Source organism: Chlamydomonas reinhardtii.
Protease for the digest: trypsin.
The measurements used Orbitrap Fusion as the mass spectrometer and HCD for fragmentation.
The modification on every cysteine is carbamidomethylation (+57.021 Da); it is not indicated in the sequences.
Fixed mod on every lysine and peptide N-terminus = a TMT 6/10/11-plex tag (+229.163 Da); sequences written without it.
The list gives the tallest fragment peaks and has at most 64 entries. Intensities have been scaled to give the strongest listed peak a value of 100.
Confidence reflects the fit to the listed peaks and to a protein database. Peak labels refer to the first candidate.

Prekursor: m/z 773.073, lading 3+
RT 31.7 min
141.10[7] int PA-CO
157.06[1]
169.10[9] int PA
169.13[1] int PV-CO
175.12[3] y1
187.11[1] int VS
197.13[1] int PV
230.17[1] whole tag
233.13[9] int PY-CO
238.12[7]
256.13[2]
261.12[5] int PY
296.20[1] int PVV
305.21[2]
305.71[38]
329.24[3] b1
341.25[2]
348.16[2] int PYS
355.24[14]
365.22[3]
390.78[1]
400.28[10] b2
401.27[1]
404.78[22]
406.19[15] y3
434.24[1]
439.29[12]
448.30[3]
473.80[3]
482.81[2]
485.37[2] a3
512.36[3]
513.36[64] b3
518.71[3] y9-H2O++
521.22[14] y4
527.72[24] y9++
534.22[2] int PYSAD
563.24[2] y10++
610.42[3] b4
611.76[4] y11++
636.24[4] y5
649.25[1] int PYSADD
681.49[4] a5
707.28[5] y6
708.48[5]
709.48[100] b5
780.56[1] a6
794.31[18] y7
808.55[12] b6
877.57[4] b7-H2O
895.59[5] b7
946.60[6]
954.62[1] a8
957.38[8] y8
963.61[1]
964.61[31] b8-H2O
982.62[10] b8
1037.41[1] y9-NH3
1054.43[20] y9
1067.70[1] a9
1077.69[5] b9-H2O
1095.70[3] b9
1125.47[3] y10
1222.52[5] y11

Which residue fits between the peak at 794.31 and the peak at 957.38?
The gap amounts to 163.07; the matching residue is tyrosine (Y) at residue mass 163.06.

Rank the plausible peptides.
VALPVVSSIPAPYSADDCAR [very high, 99%]

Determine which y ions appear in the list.
y1, y3, y4, y5, y6, y7, y8, y9, y10 and y11.

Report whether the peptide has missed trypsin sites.
Zero missed sites.

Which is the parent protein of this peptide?
Uncharacterized protein (CHLRE_18g750047v5, A0A2K3CNK7), residues 462 to 481; it is shared, with other genes numbering 1.

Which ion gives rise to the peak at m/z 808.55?
m/z 808.55 corresponds to b6, i.e. the first 6 residues (VALPVV), charge 1+.